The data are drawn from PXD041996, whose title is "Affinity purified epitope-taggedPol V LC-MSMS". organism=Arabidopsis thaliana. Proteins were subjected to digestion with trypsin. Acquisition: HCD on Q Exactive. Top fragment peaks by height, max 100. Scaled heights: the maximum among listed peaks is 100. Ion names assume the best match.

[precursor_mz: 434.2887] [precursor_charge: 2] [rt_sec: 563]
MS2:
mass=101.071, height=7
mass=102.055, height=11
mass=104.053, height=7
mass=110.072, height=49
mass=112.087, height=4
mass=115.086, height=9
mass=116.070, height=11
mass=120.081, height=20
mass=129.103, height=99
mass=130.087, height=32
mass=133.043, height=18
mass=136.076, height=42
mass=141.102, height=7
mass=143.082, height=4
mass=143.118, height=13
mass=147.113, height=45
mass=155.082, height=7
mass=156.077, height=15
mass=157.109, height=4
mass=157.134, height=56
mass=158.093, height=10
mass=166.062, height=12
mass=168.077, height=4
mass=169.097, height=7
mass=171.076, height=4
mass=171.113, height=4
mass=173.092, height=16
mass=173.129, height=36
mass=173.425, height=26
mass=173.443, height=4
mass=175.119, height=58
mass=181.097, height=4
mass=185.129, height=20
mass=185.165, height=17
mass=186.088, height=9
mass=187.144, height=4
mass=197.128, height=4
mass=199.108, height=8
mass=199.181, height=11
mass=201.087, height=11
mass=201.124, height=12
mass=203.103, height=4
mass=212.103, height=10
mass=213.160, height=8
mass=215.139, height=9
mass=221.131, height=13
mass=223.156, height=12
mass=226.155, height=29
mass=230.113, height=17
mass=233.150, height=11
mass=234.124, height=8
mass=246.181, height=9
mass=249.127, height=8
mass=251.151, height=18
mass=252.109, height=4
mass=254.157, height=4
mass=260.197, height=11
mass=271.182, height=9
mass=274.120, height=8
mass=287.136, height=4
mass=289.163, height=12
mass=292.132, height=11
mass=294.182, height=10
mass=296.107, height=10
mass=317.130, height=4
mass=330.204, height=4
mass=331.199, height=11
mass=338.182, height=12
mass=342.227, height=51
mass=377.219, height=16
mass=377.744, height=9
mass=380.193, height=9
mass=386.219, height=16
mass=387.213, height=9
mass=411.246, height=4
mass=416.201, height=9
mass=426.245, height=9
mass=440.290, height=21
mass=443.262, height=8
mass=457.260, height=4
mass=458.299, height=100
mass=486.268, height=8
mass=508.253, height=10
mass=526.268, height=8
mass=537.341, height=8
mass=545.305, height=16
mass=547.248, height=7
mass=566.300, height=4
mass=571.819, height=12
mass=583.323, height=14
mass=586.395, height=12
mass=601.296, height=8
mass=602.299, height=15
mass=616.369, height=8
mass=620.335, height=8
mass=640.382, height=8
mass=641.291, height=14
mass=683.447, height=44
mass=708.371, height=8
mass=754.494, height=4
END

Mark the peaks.
147.113  y1+ +K
260.197  y2+ +L
458.299  y4+ +PT
586.395  y5+ +K
683.447  y6+ +P
342.227  y6++
377.744  y7++ +A
185.129  b2+ +LA
129.103  y1-H2O+
130.087  y1-NH3+
440.290  y4-H2O+
197.128  b4-NH3++
157.134  a2+
537.341  int. PKPTL

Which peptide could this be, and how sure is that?
LAPKPTLK
How sure: 99%